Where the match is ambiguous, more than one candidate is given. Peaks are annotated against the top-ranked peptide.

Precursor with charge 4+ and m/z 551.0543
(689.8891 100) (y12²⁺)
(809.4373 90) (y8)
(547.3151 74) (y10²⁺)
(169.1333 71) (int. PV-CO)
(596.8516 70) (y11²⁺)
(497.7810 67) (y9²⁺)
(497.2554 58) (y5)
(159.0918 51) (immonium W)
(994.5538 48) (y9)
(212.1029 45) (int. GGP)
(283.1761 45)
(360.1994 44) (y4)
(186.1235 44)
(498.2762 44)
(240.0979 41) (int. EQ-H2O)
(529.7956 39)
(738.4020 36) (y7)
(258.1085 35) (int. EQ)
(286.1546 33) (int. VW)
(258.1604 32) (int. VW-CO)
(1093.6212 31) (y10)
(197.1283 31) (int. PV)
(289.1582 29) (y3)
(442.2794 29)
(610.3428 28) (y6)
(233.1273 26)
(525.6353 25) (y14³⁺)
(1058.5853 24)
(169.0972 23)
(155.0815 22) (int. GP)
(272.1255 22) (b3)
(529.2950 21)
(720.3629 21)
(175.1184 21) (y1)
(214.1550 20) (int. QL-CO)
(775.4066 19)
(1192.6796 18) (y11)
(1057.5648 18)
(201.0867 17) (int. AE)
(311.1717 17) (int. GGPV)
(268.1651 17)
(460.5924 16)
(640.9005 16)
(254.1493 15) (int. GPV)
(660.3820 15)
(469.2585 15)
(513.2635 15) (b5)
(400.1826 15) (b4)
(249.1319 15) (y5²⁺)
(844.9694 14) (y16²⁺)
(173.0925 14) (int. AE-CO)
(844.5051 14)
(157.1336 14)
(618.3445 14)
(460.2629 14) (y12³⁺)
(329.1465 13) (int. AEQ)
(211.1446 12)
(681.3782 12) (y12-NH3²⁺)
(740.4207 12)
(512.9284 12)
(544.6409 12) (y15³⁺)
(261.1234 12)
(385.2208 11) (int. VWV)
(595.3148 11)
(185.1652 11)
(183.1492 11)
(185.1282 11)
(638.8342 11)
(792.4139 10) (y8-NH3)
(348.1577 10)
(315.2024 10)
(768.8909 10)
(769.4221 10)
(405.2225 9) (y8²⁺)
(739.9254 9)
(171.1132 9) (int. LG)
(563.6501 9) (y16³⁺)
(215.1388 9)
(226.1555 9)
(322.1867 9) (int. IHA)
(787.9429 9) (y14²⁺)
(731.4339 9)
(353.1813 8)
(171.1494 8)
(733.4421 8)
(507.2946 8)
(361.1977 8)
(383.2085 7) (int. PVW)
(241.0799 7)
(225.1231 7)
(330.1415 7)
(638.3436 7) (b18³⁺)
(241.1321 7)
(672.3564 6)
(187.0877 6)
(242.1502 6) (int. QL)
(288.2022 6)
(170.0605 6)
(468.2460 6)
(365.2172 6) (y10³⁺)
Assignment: AAEQLGGPVWVVK(cam)AQIHAGGR (high)
Modified residues: carbamidomethylation on K13
Chemical formula: C98H157N31O27
Precursor mass error: +0.7 ppm
Matched intensity: 65%
Cleavages seen: 16 of 20
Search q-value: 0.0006
From protein: Succinate--CoA ligase [ADP-forming] subunit beta (sucC, Q1LR71)
Taxon: Cupriavidus metallidurans
Observed mass: 2200.188 Da
Stretches of unproven order: A1-E3, P8-V9

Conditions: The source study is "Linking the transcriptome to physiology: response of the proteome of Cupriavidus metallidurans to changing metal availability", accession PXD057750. Sample: Cupriavidus metallidurans CH34. The sample: medium: Tris-buffered mineral salt medium with sodium gluconate. The proteins underwent trypsin digestion. Fragmentation was carried out by HCD, with Orbitrap Exploris 480 as the instrument.